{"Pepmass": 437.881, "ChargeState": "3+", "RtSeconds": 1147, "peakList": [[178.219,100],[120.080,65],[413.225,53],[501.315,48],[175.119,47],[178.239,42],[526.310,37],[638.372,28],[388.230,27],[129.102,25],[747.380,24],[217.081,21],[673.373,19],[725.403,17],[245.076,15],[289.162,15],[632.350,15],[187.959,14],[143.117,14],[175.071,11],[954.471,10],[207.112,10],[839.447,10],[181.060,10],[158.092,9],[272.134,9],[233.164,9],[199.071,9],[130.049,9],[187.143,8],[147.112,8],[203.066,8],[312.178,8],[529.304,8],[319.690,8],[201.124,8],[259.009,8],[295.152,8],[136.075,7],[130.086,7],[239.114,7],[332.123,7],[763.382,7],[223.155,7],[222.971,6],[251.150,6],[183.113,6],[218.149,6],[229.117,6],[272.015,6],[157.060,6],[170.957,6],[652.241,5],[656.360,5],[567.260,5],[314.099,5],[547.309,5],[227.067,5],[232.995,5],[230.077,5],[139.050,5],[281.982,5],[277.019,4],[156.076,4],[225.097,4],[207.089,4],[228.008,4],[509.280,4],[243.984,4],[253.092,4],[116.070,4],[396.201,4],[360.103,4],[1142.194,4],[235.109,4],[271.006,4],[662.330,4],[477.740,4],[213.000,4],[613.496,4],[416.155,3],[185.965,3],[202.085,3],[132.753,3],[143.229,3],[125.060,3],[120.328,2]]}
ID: IDEDNSHLVNR, almost certain
Mods: none
Elemental formula: C53H86N18O21
Cleavages seen: 9 of 10
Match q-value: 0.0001
Precursor neutral mass: 1310.621 Da
Order not shown by the fragments: I1-D2
Fragment ions:
* 158.092 = y1-NH3+
* 175.119 = y1+
* 201.124 = a2+
* 229.117 = b2+
* 272.134 = y2-NH3+
* 289.162 = y2+
* 319.690 = y5++
* 360.103 = int(DED)
* 388.230 = y3+
* 477.740 = y8++
* 501.315 = y4+
* 638.372 = y5+
* 725.403 = y6+
* 839.447 = y7+
* 954.471 = y8+

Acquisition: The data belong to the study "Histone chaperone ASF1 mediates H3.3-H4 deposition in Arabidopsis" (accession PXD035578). The sample was prepared from Arabidopsis thaliana. Sample details: strain: Col-0; method: IP-MS, 140 min gradient, Orbitrap. The digesting enzyme was trypsin. How were the ions fragmented? By HCD.